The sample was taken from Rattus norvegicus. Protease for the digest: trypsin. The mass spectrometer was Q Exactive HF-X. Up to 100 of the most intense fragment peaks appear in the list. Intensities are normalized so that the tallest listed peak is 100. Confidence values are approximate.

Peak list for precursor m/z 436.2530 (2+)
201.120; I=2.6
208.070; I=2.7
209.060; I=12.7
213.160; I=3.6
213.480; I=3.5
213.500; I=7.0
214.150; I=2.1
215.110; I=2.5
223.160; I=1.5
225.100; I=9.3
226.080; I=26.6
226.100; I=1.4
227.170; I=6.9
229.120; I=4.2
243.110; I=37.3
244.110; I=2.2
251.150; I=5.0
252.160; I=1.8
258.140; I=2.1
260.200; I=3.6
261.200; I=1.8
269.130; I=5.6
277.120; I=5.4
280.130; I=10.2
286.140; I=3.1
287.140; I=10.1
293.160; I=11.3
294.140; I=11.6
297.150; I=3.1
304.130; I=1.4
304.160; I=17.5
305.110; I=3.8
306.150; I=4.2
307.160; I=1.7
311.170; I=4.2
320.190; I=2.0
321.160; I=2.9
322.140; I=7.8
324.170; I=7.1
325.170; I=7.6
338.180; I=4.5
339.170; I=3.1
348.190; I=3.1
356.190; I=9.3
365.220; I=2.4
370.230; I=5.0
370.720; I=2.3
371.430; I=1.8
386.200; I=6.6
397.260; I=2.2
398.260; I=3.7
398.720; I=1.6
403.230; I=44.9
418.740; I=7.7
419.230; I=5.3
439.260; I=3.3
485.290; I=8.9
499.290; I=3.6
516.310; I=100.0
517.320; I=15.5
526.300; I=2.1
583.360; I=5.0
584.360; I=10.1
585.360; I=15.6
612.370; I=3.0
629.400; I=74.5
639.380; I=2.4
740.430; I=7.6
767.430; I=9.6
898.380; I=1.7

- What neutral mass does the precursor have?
  870.491 Da. Working: subtract the proton mass 1.00728 from the m/z, then multiply by 2.

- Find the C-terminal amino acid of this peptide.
  That is arginine (R).

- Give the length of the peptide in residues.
  7 residues.

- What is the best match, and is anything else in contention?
  NQILVER, probability 0.95

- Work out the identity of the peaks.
  213.160 → internal LV
215.110 → a2+
225.100 → b2-H2O+
226.080 → b2-NH3+
229.120 → internal VE
243.110 → b2+
287.140 → y2-NH3+
304.160 → y2+
338.180 → b3-H2O+
339.170 → b3-NH3+
356.190 → b3+
370.230 → y6-H2O++
370.720 → y6-NH3++
386.200 → y3-NH3+
403.230 → y3+
499.290 → y4-NH3+
516.310 → y4+
612.370 → y5-NH3+
629.400 → y5+
740.430 → y6-NH3+

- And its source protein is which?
  Carbamoyl-phosphate synthase [ammonia], mitochondrial (Cps1, P07756), residues 618 to 624.

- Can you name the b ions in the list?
  b2 and b3.

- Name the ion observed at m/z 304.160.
  Ion y2+ is the peak at m/z 304.160: the last 2 residues (ER), charge 1+.

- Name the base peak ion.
  m/z 516.310, ion y4+, the last 4 residues (LVER), charge 1+.